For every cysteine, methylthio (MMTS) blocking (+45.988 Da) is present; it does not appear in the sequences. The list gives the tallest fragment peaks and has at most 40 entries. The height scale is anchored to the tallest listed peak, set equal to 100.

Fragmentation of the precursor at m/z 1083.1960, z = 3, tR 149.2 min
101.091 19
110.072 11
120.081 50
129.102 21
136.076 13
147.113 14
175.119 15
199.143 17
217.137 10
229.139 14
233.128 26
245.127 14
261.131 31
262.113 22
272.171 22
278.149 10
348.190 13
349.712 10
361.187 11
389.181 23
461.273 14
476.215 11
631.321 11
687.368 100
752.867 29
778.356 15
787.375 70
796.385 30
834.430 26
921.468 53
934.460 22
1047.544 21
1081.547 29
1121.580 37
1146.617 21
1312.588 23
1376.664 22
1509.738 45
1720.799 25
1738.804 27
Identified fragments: 147.113 = y1; 348.190 = y3; 461.273 = y4; 687.368 = y6; 834.430 = y7; 921.468 = y8; 1121.580 = y10; 1509.738 = y13; 262.113 = b2; 361.187 = b3; 934.460 = b7; 1047.544 = b8; 1146.617 = b9; 631.321 = b10^2; 1376.664 = b11; 752.867 = b12^2; 796.385 = b13^2; 1738.804 = b14; 129.102 = y1-H2O; 787.375 = b13-H2O^2; 1720.799 = b14-H2O; 245.127 = FP internal; 389.181 = PYQ internal; 476.215 = PYQS internal; 110.072 = immonium H; 120.081 = immonium F; 136.076 = immonium Y
Assignment: FNVLHWHIVDDQSFPYQSISFPELSNK [99%]
Modified residues: none; Elemental formula: C152H215N37O43; Calculated monoisotopic mass: 3246.5774 Da; Precursor error: -3.5 ppm; Explained intensity: 76%; Bonds covered: 17 of 26; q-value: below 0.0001; Protein: Beta-hexosaminidase (HEXB, F1NTQ2); Residues: 231-257; Order taken from the database: F1-N2, L4-H7, P15-Q17, S18-I19, P22-E23, S25-N26

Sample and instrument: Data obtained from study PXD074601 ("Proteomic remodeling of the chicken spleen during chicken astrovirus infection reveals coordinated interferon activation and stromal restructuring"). The sample under study is from Gallus gallus. Sample details: strain: specific-pathogen-free White Leghorn; material: spleen; time: 4 days post-infection. Proteins were proteolysed with trypsin. Which instrument? Q Exactive.